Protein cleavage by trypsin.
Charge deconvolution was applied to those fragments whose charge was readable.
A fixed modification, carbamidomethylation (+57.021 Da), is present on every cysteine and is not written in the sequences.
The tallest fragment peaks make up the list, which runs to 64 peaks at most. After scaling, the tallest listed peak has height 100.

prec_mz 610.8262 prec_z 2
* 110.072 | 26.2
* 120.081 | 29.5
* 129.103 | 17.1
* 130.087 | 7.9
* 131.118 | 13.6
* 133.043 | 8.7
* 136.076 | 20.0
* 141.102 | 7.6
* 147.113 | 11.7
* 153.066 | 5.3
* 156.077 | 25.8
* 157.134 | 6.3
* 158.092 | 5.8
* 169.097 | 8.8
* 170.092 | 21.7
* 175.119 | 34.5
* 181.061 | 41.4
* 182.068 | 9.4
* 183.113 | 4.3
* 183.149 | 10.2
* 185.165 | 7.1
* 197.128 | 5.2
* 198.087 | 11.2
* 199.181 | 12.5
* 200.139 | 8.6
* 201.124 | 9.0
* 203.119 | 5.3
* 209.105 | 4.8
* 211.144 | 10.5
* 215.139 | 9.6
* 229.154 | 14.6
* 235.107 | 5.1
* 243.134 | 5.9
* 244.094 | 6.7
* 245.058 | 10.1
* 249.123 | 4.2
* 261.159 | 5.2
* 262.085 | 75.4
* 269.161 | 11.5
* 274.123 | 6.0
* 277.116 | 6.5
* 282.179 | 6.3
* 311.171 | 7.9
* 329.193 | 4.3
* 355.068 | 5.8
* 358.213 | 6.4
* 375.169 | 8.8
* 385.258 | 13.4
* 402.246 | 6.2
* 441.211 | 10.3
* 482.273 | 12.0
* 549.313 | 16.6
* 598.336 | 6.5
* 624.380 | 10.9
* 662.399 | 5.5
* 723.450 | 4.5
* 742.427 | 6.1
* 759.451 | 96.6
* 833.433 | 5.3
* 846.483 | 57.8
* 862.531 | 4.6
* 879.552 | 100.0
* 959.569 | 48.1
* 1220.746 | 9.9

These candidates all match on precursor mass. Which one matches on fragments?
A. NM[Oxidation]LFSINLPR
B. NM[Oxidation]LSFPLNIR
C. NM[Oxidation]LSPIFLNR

Candidate C. Matching the b and y ions to the spectrum gives 6 for A, 7 for B and 9 for C.

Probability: 99%
Fragment ions: [(120.081, "imm F"), (158.092, "y1-NH3"), (175.119, "y1"), (198.087, "b2-CH4SO"), (245.058, "b2-NH3"), (262.085, "b2"), (311.171, "b3-CH4SO"), (358.213, "internal PIF"), (375.169, "b3"), (402.246, "y3"), (549.313, "y4"), (662.399, "y5"), (742.427, "y6-NH3"), (759.451, "y6"), (846.483, "y7"), (959.569, "y8")]